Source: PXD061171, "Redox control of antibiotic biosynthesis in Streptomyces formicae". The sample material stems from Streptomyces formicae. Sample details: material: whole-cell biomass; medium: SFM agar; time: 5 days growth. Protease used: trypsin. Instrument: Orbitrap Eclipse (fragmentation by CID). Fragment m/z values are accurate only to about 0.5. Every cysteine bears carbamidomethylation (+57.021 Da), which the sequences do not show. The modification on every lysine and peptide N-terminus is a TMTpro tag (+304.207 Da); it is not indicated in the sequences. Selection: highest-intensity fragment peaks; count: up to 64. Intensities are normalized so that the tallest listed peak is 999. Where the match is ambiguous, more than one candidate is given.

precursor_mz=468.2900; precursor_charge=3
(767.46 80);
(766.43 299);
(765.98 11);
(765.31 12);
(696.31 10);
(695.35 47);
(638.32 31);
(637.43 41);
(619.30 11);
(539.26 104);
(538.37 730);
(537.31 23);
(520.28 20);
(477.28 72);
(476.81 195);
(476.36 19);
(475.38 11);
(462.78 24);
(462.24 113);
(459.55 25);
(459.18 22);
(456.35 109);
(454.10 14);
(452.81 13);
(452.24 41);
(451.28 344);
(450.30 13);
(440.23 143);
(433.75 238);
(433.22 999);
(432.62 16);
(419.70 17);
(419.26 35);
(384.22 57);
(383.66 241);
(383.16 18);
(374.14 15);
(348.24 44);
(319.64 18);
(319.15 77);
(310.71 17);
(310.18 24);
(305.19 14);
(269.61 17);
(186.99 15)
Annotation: y1+ = 451.28, y2+ = 538.37, y3+ = 637.43, y3++ = 319.15, b4+ = 695.35, b4++ = 348.24, b5+ = 766.43, b5++ = 384.22, b6++ = 433.22, b7++ = 476.81, y2-H2O+ = 520.28, p-H2O+++ = 462.24, y1+ iso1 = 452.24, y2+ iso1 = 539.26, b4+ iso1 = 696.31, b5+ iso1 = 767.46
Peptide: GIYGAVSK, probability 0.99
PTMs: only the fixed ones | Elemental formula: C52[13C]14H109N11[15N]4O17 | Precursor mass error: +0.3 ppm | Backbone bonds with an ion: 4 of 7 | Protein: Putative secreted protein (KY5_5925c, A0A291QHM0) | Protein positions: 399-406 | Protein's organism: Streptomyces formicae | Precursor neutral mass: 1401.848 Da | Stretches of unproven order: G1-G4